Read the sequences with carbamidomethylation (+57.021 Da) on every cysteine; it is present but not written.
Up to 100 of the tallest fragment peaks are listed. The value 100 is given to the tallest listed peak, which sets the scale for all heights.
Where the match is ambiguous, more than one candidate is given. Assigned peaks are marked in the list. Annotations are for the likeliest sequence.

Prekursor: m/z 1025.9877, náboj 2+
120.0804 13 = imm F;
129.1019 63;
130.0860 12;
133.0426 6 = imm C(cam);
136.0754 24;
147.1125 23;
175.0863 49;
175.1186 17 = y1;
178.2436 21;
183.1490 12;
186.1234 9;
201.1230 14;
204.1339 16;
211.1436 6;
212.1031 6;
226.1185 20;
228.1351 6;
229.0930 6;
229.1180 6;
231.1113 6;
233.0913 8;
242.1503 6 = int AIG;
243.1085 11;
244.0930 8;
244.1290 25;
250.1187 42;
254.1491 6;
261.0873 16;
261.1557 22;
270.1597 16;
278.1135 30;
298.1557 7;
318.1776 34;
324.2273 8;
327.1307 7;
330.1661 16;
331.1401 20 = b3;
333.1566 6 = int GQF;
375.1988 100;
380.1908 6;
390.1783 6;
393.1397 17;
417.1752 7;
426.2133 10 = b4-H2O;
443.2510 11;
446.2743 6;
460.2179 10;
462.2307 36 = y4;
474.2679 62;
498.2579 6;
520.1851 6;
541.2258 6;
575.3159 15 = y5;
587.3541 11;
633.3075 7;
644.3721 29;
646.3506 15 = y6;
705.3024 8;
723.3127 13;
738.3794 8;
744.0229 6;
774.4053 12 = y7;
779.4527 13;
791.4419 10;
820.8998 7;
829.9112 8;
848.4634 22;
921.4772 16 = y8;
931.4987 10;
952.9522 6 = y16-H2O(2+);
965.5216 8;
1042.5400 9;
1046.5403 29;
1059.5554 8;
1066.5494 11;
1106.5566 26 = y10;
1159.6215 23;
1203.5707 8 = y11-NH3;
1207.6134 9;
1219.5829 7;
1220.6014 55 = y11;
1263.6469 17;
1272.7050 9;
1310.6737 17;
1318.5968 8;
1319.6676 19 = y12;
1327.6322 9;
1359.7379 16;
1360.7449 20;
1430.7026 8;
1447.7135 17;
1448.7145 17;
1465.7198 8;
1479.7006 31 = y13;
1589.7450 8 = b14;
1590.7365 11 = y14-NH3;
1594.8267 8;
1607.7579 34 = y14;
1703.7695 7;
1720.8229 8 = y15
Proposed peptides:
* GAW(ox)IQCVNGQFQAIGTER (confidence 70%)
* none of these (confidence 30%)
Measured neutral mass: 2049.961 Da

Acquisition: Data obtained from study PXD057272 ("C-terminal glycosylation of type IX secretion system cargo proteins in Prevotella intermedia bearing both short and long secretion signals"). The sample was taken from Prevotella intermedia ATCC 25611 = DSM 20706. Experimental condition: strain: ATCC 25611; medium: brain-heart infusion and tryptic soy broth with hemin, vitamin K and cysteine; time: 24 h growth. Peptides were generated by digestion with trypsin. Which instrument? Orbitrap Fusion Lumos.